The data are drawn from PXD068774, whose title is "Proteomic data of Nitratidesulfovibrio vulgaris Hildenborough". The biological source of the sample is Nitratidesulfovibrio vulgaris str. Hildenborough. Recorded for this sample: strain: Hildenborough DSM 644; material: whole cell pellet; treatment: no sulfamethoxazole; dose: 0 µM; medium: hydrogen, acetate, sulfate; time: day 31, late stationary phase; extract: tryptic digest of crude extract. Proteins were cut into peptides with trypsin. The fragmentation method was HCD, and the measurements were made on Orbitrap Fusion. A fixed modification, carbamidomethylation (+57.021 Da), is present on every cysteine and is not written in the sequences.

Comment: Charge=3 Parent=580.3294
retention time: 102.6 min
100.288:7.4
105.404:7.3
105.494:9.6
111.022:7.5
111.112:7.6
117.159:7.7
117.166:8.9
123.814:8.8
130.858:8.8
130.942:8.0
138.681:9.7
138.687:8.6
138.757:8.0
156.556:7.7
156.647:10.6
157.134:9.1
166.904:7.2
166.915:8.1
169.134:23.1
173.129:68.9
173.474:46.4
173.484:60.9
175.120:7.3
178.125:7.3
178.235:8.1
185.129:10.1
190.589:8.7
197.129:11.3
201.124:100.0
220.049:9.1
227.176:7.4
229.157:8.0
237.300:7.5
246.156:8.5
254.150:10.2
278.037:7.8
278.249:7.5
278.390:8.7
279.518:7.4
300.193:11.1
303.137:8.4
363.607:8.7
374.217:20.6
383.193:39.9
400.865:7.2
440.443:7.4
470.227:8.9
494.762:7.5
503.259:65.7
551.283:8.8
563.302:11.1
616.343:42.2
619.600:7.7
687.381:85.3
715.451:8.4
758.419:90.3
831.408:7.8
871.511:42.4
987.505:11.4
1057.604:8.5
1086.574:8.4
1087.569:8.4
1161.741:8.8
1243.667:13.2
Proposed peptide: TVVPVGESVLAALEQAR
Posterior probability: 0.99
Chemical formula: C76H131N21O25
Error: +2.2 ppm
Explained intensity: 60%
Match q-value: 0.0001
Protein match: histidine kinase (DVU_2968, Q726Y8)
Position in protein: 242-258
Protein's organism: Nitratidesulfovibrio vulgaris
Order not shown by the fragments: T1-V2, P4-V5, G6-E7, S8-V9
Fragment matches: 157.13 LA-CO internal; 169.13 VP-CO internal; 173.13 a2; 175.12 y1; 185.13 LA internal; 197.13 VP internal; 201.12 b2; 246.16 y2; 254.15 PVG internal; 300.19 b3; 374.22 y3; 383.19 PVGE internal; 470.23 PVGES internal; 503.26 y4; 616.34 y5; 687.38 y6; 758.42 y7; 871.51 y8; 1057.60 y10; 1243.67 y12